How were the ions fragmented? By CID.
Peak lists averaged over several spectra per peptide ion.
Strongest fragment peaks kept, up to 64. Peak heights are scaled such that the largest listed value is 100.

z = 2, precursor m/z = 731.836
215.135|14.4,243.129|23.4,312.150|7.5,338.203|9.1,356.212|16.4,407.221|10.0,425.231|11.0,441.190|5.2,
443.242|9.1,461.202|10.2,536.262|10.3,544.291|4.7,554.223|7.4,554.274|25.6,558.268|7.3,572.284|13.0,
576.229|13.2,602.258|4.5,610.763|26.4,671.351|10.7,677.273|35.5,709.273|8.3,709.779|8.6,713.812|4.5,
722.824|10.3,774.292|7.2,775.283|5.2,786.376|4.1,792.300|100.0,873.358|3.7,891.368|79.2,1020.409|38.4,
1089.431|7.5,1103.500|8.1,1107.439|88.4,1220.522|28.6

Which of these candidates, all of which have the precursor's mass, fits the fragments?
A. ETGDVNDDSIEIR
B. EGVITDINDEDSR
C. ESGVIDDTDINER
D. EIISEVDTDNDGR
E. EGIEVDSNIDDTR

Answer: D, EIISEVDTDNDGR. The matched b and y ions number 0 for A, 0 for B, 0 for C, 16 for D and 0 for E.

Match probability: 99%
Fragment ions: y7 = 792.300; y10 = 1107.439; y8 = 891.368; y9 = 1020.409; y6 = 677.273; y11 = 1220.522; y11^2 = 610.763; b5-H2O = 554.274; b2 = 243.129; b3 = 356.212; a2 = 215.135; y5 = 576.229; b5 = 572.284; b4-H2O = 425.231; b6 = 671.351; p-H2O^2 = 722.824; y4 = 461.202; b4 = 443.242; b3-H2O = 338.203; y10-H2O = 1089.431; y10^2 = 554.223; y7-H2O = 774.292; y7-H2O iso1 = 775.283; a5 = 544.291; b7 = 786.376; y8-H2O = 873.358